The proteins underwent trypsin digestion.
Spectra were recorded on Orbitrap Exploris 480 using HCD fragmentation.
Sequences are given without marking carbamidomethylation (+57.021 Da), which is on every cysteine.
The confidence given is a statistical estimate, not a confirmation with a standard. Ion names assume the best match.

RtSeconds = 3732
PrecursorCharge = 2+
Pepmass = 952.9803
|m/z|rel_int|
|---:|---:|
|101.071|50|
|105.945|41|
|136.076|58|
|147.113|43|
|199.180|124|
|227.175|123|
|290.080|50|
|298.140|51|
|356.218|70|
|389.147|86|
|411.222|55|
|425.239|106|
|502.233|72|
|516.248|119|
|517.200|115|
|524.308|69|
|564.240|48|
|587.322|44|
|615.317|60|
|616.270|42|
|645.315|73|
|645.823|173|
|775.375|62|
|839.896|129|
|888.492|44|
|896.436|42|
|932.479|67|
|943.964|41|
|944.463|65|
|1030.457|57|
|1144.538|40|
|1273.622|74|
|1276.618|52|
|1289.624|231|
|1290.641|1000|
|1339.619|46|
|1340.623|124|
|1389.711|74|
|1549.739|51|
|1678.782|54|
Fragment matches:
147.11,y1+
932.48,y8+
1290.64,y11+
645.82,y11++
1389.71,y12+
1549.74,y13+
775.38,y13++
1678.78,y14+
839.90,y14++
896.44,y15++
227.18,b2+
356.22,b3+
516.25,b4+
615.32,b5+
1273.62,y11-NH3+
199.18,a2+
587.32,a5+
944.46,precursor-NH3++
290.08,internal EC
389.15,internal ECV
502.23,internal IECV
101.07,Imm-Q
Interpretation: IIECVPNFSEGRDLQK
Est. probability: 0.90
Calculated monoisotopic mass: 1903.9462 Da; Error: -0.1 ppm; Neutral mass: 1903.946 Da; Order not fixed by the main ion series: P6-F8, S9-Q15